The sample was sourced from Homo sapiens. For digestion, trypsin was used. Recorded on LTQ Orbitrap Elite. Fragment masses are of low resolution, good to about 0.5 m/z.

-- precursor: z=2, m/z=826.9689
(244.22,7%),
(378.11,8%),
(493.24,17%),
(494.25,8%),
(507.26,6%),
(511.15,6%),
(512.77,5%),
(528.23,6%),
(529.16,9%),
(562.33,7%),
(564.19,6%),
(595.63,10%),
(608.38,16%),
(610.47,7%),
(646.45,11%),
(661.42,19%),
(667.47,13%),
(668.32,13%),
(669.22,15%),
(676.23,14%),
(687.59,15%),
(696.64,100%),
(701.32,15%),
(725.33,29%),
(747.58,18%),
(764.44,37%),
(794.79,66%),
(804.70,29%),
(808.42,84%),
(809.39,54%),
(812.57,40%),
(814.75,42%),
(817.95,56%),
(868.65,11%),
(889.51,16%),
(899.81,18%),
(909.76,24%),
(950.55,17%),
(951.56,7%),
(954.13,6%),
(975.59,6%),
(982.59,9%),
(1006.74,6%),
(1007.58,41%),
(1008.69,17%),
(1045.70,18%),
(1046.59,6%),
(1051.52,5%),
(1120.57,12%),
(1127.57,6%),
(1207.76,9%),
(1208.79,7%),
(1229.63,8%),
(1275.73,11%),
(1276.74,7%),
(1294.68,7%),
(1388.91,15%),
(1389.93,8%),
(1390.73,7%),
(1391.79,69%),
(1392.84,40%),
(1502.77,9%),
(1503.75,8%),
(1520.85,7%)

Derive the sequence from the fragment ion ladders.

A precursor at m/z 826.9689 with charge 2+ means a neutral mass of 1651.923 Da.

y series (read from the C-terminus; start 19.018, water plus a proton):
y 507.26: +488.24 = an unresolved gap
y 608.38: +101.12 = T
y 764.44: +156.06 = tentatively R, or G + V, order unknown
y 950.55: +186.11 = tentatively W, or A + D, or E + G, or S + V, order unknown
y 1007.58: +57.03 = G
y 1120.57: +112.99 = L/I
y 1207.76: +87.19 = S
y 1294.68: +86.92 = S
y 1391.79: +97.11 = P
y 1520.85: +129.06 = E
From the last y ion to the whole peptide (MH+): 132.08 = an unresolved gap

b series read N-terminus first; origin at a proton (1.007):
b 646.45: +645.44 = an unresolved gap
b 889.51: +243.06 = tentatively D + K/Q, or E + N, or G + W, or R + S, order unknown
b 1045.70: +156.19 = tentatively R, or G + V, order unknown
b 1275.73: +230.03 = tentatively D + D, or E + T, or M + V, order unknown
b 1388.91: +113.18 = L/I
b 1502.77: +113.86 = N
(MH+ - H2O) less the final b ion: 132.15 = an unresolved gap

b 1275.73 plus y 507.26 differs from the neutral mass plus two protons by 129.05 = E

Together the steps give [gap 132.08]EPSSLG[gap 186.11][gap 156.19]TELN[gap 132.15], with each open stretch written as its mass. L stands for leucine or isoleucine, which have the same mass.

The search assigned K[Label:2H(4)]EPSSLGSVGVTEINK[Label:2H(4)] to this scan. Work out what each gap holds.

- K[Label:2H(4)]: calculated 132.120, observed 132.08
- SV: calculated 186.100, observed 186.11
- GV: calculated 156.090, observed 156.19
- K[Label:2H(4)]: calculated 132.120, observed 132.15
Calculated mass 1651.923 Da; observed 1651.923 Da.

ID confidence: 99%
Annotated peaks: 696.64 y14++, 1391.79 y14, 817.95 prec-H2O++, 1007.58 y10, 1392.84 y14 iso1, 764.44 y7, 1045.70 b11, 1008.69 y10 iso1, 950.55 y9, 889.51 b9, 608.38 y5, 1388.91 b14, 687.59 y14-H2O++, 1120.57 y11, 646.45 b6, 1275.73 b13, 1207.76 y12, 1502.77 b15, 1389.93 b14 iso1, 951.56 y9 iso1, 1208.79 y12 iso1, 244.22 b2-H2O, 1294.68 y13, 1520.85 y15, 1046.59 b11 iso1, 507.26 y4